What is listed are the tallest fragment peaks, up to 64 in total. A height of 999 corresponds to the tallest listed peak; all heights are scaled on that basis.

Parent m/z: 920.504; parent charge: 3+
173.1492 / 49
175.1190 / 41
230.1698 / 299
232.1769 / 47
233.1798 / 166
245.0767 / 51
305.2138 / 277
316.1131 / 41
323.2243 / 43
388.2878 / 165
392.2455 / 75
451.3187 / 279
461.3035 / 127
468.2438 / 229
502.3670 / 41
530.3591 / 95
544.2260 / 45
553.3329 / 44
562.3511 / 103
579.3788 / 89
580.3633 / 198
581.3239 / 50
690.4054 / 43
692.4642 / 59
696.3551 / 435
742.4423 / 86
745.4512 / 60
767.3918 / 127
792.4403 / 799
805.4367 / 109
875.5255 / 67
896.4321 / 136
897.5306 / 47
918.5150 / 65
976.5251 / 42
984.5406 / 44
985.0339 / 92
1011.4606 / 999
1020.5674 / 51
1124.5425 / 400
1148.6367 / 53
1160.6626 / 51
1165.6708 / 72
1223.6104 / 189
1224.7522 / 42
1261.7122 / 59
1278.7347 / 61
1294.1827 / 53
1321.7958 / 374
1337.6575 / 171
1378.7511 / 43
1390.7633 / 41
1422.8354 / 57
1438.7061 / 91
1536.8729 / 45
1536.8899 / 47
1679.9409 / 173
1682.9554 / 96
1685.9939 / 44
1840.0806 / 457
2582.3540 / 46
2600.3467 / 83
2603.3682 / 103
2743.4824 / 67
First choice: (+304.21)-M(+31.99)LDAEDIVNTPK(+304.21)PDEK(+304.21)
Confidence: fairly confident
Not ruled out: none close
Modifications: a TMTpro tag on the N-terminus, dioxidation on M1, a TMTpro tag on K12 and a TMTpro tag on K16 | Elemental formula: C101[13C]21H202N22[15N]6O40S | Intensity explained: 64% | Cleavages seen: 14 of 15 | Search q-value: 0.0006 | Observed mass: 2758.490 Da | Order taken from the database: P13-D14
Ion assignments:
- 245.0767: internal-ED
- 305.2138: whole tag
- 316.1131: internal-DAE
- 451.3187: y1
- 468.2438: b1
- 502.3670: internal-PK(+304.21)-CO
- 530.3591: internal-PK(+304.21)
- 553.3329: a2
- 562.3511: y2-H2O
- 580.3633: y2
- 581.3239: b2
- 696.3551: b3
- 742.4423: internal-PK(+304.21)PD
- 745.4512: internal-NTPK(+304.21)
- 767.3918: b4
- 792.4403: y4
- 896.4321: b5
- 984.5406: b12(2+)
- 985.0339: b12(2+) isotope
- 1011.4606: b6
- 1124.5425: b7
- 1223.6104: b8
- 1224.7522: y5
- 1321.7958: y6
- 1337.6575: b9
- 1422.8354: y7
- 1438.7061: b10
- 1536.8899: y8

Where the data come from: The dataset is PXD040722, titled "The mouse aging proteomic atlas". Sample species: Mus musculus. Experimental condition: strain: C57BL/6J; genotype: wild type; mixed in run: ages 6, 15, 24 and 30 months. Proteolysis: trypsin. The spectra were recorded on Orbitrap Fusion Lumos.